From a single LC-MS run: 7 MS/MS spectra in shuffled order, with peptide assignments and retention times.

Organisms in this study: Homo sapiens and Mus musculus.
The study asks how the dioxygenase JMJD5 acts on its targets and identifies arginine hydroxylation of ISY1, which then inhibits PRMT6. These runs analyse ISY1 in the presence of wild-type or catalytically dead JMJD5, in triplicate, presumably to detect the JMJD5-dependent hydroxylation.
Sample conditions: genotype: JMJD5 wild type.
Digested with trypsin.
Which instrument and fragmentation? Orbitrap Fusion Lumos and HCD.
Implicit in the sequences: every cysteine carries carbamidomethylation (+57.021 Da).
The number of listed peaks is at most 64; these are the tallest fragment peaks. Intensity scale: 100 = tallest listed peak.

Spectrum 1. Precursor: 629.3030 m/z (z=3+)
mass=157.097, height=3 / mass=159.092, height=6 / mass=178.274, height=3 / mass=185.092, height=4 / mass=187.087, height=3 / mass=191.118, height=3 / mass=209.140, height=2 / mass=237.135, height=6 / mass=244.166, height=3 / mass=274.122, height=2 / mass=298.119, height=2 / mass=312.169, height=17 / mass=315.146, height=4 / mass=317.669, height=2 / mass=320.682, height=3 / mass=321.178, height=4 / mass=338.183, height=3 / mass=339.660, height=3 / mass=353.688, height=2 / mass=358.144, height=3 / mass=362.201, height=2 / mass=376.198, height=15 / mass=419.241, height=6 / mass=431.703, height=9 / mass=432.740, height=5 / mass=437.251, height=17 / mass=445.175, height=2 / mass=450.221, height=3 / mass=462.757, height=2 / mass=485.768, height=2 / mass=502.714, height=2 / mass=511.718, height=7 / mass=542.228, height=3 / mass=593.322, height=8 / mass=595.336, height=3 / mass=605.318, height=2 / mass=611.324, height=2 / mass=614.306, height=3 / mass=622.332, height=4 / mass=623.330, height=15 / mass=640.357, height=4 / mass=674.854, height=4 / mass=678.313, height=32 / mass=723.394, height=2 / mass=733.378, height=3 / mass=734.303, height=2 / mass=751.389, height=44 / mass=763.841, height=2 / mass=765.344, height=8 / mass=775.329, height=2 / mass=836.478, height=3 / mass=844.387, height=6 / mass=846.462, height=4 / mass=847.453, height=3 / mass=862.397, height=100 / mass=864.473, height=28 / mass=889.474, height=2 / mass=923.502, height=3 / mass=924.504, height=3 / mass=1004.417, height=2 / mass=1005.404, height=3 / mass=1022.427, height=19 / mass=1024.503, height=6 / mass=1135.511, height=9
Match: HVTVWQLCPSPMESSK [99%]
Assigned peaks: [(157.097, "int PS-CO"), (159.092, "imm W"), (185.092, "int PS"), (209.140, "a2"), (237.135, "b2"), (274.122, "int LC"), (312.169, "b5++"), (315.146, "int WQ"), (321.178, "y3"), (338.183, "b3"), (339.660, "y6++"), (358.144, "int PME"), (376.198, "b6++"), (419.241, "b4-H2O"), (431.703, "y8++"), (432.740, "b7++"), (437.251, "b4"), (445.175, "int SPME"), (450.221, "y4"), (502.714, "y9-H2O++"), (511.718, "y9++"), (542.228, "int PSPME"), (595.336, "a5"), (605.318, "b5-H2O"), (623.330, "b5"), (678.313, "y6"), (723.394, "a6"), (733.378, "b6-H2O"), (751.389, "b6"), (765.344, "y7"), (836.478, "a7"), (844.387, "y8-H2O"), (846.462, "b7-H2O"), (847.453, "b7-NH3"), (862.397, "y8"), (864.473, "b7"), (1004.417, "y9-H2O"), (1005.404, "y9-NH3"), (1022.427, "y9"), (1024.503, "b8"), (1135.511, "y10")]
Eluted at 37.1 min

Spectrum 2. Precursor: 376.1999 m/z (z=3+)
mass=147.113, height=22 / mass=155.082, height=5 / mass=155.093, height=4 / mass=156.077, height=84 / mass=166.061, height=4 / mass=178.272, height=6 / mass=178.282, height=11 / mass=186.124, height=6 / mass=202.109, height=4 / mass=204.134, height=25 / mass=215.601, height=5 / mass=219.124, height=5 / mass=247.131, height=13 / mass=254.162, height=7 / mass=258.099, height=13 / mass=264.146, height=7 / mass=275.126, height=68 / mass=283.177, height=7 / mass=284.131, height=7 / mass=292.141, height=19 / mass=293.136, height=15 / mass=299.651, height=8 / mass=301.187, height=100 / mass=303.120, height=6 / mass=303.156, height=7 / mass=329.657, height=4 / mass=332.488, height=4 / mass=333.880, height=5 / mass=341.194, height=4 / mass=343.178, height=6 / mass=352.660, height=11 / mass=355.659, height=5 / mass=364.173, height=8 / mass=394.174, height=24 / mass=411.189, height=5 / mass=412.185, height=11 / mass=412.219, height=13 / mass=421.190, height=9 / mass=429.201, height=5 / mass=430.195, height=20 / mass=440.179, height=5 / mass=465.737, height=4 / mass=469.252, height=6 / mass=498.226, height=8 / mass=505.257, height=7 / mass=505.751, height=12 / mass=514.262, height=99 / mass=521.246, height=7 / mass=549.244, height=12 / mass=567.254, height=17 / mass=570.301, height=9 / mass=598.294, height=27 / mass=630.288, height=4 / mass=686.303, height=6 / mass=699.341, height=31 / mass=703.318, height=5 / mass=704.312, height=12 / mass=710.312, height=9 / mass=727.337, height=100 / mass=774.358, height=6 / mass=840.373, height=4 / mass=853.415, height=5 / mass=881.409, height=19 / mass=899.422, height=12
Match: VPRSQEEPGK [99%]
Assigned peaks: [(147.113, "y1"), (186.124, "y2-H2O"), (204.134, "y2"), (283.177, "y3-H2O"), (301.187, "y3"), (341.194, "int PRS"), (343.178, "y9+++"), (412.219, "y4-H2O"), (465.737, "y8++"), (469.252, "int PRSQ"), (505.257, "y9-H2O++"), (505.751, "y9-NH3++"), (514.262, "y9++"), (598.294, "int PRSQE"), (727.337, "int PRSQEE"), (774.358, "y7")]
Eluted at 6.9 min

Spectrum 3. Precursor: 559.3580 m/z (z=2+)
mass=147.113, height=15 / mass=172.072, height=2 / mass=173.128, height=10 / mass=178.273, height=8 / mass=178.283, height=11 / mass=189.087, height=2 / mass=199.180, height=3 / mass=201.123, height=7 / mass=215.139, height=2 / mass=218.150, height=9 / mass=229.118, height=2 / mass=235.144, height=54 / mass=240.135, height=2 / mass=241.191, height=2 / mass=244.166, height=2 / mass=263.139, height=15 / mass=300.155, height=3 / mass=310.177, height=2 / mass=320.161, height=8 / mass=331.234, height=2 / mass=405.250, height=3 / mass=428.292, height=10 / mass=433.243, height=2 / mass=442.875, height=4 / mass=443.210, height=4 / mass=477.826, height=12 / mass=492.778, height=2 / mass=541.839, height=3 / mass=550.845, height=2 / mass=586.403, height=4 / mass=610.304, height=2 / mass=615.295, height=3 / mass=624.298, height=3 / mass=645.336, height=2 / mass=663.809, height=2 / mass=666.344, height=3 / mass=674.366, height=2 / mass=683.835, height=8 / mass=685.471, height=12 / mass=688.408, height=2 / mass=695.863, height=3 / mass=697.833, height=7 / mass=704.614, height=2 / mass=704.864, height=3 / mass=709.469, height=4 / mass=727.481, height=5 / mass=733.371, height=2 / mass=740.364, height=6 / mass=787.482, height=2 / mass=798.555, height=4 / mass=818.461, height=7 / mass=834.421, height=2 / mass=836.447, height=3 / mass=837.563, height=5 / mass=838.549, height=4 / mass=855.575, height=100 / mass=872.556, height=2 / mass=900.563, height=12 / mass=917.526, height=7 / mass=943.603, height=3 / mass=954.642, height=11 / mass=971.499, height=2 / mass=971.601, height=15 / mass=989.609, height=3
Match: YVGLVRVLAK [99%]
Assigned peaks: [(147.113, "y1"), (201.123, "y2-NH3"), (218.150, "y2"), (235.144, "a2"), (263.139, "b2"), (320.161, "b3"), (331.234, "y3"), (405.250, "a4"), (428.292, "y8++"), (433.243, "b4"), (477.826, "y9++"), (550.845, "prec-NH3++"), (586.403, "y5"), (685.471, "y6"), (688.408, "b6"), (787.482, "b7"), (798.555, "y7"), (838.549, "y8-NH3"), (855.575, "y8"), (900.563, "b8"), (943.603, "a9"), (954.642, "y9"), (971.601, "b9")]
Eluted at 34.4 min

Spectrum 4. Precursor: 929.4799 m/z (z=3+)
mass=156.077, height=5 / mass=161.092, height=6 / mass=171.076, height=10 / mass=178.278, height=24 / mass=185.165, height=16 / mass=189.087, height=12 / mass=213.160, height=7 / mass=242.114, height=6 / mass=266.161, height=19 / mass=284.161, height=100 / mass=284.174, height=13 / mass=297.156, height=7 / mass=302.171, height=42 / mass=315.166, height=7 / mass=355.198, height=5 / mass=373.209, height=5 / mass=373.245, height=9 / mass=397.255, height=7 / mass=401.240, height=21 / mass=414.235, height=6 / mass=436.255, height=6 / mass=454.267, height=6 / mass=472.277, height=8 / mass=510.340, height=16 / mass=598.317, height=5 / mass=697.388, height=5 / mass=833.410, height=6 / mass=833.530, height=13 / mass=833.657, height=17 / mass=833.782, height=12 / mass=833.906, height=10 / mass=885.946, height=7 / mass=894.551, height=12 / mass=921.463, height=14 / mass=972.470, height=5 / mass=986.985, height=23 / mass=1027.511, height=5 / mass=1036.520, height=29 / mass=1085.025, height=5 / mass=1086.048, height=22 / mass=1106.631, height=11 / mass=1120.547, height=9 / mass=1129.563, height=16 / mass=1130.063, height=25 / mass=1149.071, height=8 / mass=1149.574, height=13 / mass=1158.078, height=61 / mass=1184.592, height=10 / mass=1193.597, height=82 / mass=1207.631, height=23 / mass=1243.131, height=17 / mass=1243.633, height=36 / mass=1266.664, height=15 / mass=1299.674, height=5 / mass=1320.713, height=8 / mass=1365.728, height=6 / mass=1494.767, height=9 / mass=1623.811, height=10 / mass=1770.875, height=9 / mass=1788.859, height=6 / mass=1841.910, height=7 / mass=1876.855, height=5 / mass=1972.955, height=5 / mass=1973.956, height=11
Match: STLVAGSVVMAFEEVCPDRIDLIHK [99%]
Assigned peaks: [(161.092, "a2"), (171.076, "b2-H2O"), (185.165, "int LV-CO"), (189.087, "b2"), (213.160, "int LV"), (266.161, "y2-H2O"), (284.161, "b3-H2O"), (284.174, "y2"), (302.171, "b3"), (315.166, "int VAGS"), (373.245, "a4"), (397.255, "y3"), (401.240, "b4"), (454.267, "b5-H2O"), (472.277, "b5"), (510.340, "y4"), (598.317, "b7-H2O"), (697.388, "b8-H2O"), (885.946, "y14++"), (894.551, "y7"), (921.463, "y15++"), (986.985, "y16++"), (1027.511, "y17-H2O++"), (1036.520, "y17++"), (1086.048, "y18++"), (1106.631, "y9"), (1129.563, "y19++"), (1130.063, "y19++ 13C"), (1149.071, "y20-H2O++"), (1149.574, "y20-NH3++"), (1158.078, "y20++"), (1184.592, "y21-H2O++"), (1193.597, "y21++"), (1243.131, "y22++"), (1243.633, "y22++ 13C"), (1266.664, "y10"), (1299.674, "y23++"), (1365.728, "y11"), (1494.767, "y12"), (1623.811, "y13"), (1770.875, "y14"), (1841.910, "y15"), (1972.955, "y16"), (1973.956, "y16 13C")]
Eluted at 52.3 min

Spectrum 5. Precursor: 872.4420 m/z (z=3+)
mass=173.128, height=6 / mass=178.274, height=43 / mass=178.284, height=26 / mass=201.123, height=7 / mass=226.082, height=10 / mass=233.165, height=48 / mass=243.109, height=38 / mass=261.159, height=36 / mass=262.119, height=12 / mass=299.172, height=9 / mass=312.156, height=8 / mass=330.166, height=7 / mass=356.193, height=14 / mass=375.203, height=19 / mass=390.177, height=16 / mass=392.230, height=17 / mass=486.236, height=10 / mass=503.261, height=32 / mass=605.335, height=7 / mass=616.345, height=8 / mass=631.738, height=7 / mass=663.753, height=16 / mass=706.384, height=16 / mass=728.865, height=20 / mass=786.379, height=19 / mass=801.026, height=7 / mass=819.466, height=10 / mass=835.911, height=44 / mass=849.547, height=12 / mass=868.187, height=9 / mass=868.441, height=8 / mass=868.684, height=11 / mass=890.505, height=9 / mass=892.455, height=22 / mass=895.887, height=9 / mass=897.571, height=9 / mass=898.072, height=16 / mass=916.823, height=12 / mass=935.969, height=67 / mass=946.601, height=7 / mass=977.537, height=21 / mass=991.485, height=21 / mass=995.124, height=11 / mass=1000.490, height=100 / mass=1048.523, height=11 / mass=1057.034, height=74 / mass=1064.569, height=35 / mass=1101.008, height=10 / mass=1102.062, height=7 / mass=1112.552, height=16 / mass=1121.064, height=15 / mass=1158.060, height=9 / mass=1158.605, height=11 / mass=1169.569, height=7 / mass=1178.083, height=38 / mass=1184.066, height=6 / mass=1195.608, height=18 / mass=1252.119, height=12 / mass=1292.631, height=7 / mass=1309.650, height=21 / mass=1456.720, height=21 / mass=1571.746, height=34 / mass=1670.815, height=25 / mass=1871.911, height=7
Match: IFNQLESIVDFNMSSALTRQSSK [99%]
Assigned peaks: [(173.128, "int SI-CO"), (201.123, "int SI"), (233.165, "a2"), (243.109, "int NQ"), (261.159, "b2"), (262.119, "int FN"), (312.156, "int LES-H2O"), (330.166, "int LES"), (356.193, "int NQL"), (375.203, "b3"), (390.177, "int FNQ"), (486.236, "b4-NH3"), (503.261, "b4"), (605.335, "y5"), (616.345, "b5"), (706.384, "y6"), (728.865, "y13++"), (786.379, "y14++"), (819.466, "y7"), (835.911, "y15++"), (890.505, "y8"), (892.455, "y16++"), (935.969, "y17++"), (977.537, "y9"), (991.485, "y18-H2O++"), (1000.490, "y18++"), (1048.523, "y19-NH3++"), (1057.034, "y19++"), (1064.569, "y10"), (1112.552, "y20-NH3++"), (1121.064, "y20++"), (1169.569, "y21-NH3++"), (1178.083, "y21++"), (1195.608, "y11"), (1292.631, "y12-NH3"), (1309.650, "y12"), (1456.720, "y13"), (1571.746, "y14"), (1670.815, "y15")]
Eluted at 52.3 min

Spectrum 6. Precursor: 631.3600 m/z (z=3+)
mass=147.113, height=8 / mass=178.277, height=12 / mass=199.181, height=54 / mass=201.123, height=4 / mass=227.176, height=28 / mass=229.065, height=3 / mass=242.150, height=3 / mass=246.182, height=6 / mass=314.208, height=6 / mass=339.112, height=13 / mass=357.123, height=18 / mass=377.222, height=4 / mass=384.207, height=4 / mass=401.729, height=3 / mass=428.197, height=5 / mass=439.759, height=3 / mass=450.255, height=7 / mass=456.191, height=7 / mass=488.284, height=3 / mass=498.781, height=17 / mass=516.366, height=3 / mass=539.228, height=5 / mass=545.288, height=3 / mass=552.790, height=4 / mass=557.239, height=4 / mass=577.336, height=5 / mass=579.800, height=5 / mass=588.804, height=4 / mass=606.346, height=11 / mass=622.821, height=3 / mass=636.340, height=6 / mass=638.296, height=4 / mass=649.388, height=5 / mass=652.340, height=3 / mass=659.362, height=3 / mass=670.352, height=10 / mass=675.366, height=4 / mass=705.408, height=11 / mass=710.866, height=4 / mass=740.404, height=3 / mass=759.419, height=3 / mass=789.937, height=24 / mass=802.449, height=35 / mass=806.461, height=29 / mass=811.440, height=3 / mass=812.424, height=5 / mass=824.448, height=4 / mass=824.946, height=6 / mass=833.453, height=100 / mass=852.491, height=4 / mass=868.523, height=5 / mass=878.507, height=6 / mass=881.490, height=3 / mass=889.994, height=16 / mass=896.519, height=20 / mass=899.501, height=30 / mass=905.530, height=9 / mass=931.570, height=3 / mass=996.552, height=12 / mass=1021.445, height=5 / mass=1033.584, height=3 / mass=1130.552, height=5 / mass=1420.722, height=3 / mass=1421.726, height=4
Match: LLSPLRDTPPPQSLMVK [99%]
Assigned peaks: [(147.113, "y1"), (199.181, "a2"), (201.123, "int LS"), (227.176, "b2"), (246.182, "y2"), (314.208, "b3"), (377.222, "y3"), (401.729, "y7++"), (439.759, "b8-H2O++"), (450.255, "y8++"), (488.284, "b9-H2O++"), (498.781, "y9++"), (577.336, "y5"), (789.937, "y14++"), (802.449, "y7"), (824.448, "y15-H2O++"), (824.946, "y15-NH3++"), (833.453, "y15++"), (868.523, "a8"), (878.507, "b8-H2O"), (881.490, "y8-H2O"), (889.994, "y16++"), (896.519, "b8"), (899.501, "y8"), (996.552, "y9")]
Eluted at 39.7 min

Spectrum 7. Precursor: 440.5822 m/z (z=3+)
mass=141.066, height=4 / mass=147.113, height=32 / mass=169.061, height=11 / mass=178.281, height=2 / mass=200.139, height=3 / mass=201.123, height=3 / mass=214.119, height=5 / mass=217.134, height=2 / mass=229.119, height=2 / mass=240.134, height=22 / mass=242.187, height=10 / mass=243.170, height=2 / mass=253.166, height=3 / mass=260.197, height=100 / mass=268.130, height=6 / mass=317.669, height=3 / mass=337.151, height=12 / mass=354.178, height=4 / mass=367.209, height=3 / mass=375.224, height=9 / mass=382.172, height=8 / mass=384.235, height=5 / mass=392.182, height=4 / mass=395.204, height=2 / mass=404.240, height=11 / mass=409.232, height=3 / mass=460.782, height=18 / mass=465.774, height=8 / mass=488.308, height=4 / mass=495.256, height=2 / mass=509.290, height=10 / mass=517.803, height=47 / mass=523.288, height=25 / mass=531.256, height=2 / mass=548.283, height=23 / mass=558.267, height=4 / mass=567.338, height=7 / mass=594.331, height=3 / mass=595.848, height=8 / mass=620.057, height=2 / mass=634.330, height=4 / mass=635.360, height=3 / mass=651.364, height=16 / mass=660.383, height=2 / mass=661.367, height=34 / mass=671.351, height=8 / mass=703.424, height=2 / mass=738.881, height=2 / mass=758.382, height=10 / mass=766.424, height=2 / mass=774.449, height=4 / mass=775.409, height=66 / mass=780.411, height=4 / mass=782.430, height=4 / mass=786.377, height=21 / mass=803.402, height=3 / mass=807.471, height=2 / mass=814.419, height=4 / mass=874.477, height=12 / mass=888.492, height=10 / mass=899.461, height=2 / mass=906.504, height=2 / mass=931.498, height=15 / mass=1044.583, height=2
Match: EGVNIRYLDLK [99%]
Assigned peaks: [(147.113, "y1"), (169.061, "b2-H2O"), (201.123, "int LD-CO"), (214.119, "int VN"), (229.119, "int LD"), (242.187, "y2-H2O"), (243.170, "y2-NH3"), (260.197, "y2"), (268.130, "b3-H2O"), (375.224, "y3"), (382.172, "b4-H2O"), (384.235, "int NIR"), (392.182, "int YLD"), (404.240, "y6++"), (460.782, "y7++"), (488.308, "y4"), (495.256, "b5-H2O"), (509.290, "y8-NH3++"), (517.803, "y8++"), (548.283, "int RYLD"), (567.338, "y9++"), (595.848, "y10++"), (807.471, "y6"), (814.419, "b7-H2O")]
Eluted at 36.5 min